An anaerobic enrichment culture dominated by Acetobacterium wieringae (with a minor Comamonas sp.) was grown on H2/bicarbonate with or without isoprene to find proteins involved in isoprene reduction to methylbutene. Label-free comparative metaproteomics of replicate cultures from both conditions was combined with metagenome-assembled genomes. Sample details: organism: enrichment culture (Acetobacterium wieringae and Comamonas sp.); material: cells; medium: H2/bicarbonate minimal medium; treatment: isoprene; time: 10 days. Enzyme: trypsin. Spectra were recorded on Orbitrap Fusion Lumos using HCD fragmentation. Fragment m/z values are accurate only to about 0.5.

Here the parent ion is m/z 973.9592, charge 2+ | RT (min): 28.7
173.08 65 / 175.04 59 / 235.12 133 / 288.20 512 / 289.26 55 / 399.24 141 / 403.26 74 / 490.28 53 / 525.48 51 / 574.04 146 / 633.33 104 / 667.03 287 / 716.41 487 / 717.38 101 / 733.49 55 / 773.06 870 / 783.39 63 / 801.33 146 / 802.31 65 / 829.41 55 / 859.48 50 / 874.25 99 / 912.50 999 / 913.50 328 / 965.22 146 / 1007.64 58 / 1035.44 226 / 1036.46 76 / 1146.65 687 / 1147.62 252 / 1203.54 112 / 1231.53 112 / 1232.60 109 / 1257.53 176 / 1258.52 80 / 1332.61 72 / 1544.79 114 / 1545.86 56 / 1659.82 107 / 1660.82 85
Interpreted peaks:
a2	173.08
y1	175.04
y2 or b3	288.20
y4	490.28
y9++	525.48
y10++	574.04
y12++	667.03
y6	716.41
y6 13C	717.38
y14++ or b15++	773.06
b8-H2O	783.39
b8	801.33
b8 13C	802.31
y16++	874.25
y8	912.50
y8 13C	913.50
p-H2O++	965.22
b10	1035.44
b10 13C	1036.46
y10	1146.65
y10 13C	1147.62
a12	1203.54
b12	1231.53
b12 13C	1232.60
y12	1332.61
y14	1544.79
y14 13C	1545.86
y15	1659.82
y15 13C	1660.82
Possible sequences:
* SLSDPDGEPHPVPESDLR	99%
Theoretical neutral mass: 1945.9017 Da; Precursor error: +1.1 ppm; Bonds covered: 10 of 17; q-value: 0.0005; Precursor neutral mass: 1945.904 Da; Stretches of unproven order: S1-L2, P5-D6, G7-E8, P11-V12, P13-E14, S15-L17